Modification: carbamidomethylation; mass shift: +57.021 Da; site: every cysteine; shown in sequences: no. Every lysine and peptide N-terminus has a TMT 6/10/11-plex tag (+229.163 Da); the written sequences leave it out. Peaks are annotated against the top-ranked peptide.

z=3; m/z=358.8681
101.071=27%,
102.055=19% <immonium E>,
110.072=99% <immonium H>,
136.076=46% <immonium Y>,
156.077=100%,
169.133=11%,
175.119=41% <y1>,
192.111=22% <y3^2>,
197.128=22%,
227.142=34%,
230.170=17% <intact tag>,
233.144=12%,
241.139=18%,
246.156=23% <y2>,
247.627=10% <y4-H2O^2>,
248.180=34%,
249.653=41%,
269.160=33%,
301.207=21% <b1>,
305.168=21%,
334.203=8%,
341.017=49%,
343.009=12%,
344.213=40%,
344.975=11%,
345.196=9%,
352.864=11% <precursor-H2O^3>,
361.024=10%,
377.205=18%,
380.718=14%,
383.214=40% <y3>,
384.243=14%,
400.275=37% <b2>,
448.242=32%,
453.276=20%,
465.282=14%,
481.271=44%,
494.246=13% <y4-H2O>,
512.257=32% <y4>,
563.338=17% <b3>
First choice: AVYEHAR
Conf.: 0.99
Modified residues: only the fixed ones | Elemental formula: C45[13C]4H76N13[15N]O13 | Theoretical neutral mass: 1073.5821 Da | Precursor mass error: +0.4 ppm | Intensity explained: 41% | Organism: Oceanidesulfovibrio marinus | Residues whose order the peaks leave open: none

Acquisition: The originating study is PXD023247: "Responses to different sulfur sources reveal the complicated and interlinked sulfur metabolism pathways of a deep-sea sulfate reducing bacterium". Organism: Oceanidesulfovibrio marinus. Sample details: run type: fraction series; strain: CS1; material: cells. The protease here was trypsin. Measured on Q Exactive Plus (HCD).